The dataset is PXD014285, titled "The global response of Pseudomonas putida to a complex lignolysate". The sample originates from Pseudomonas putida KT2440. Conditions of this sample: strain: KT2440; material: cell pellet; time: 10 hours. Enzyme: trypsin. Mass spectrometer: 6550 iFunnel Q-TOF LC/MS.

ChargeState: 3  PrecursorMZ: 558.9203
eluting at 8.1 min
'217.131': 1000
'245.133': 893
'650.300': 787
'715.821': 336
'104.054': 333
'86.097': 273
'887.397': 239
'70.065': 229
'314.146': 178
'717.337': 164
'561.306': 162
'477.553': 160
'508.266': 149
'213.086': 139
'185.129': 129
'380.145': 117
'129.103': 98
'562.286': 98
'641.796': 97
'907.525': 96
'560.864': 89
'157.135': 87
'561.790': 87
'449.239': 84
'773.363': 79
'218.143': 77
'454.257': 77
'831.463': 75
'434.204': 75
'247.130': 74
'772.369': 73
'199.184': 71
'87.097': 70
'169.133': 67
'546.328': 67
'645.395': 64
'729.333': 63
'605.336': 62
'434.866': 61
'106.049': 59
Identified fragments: 729.333 (y7), 887.397 (y9 +GT), 650.300 (y13^2), 715.821 (y14^2 +M), 477.553 (y14^3), 772.369 (y15^2 +L), 245.133 (b2 +ML), 641.796 (y13-NH3^2), 213.086 (internal PD), 70.065 (P immonium), 86.097 (L/I immonium), 104.054 (M immonium)
Assignment: MLMPDTVGTGGDSHTR
Assignment confidence: fairly high
PTMs: none | Formula: C67H111N21O25S2 | Cleavages seen: 5 of 15 | Observed mass: 1673.739 Da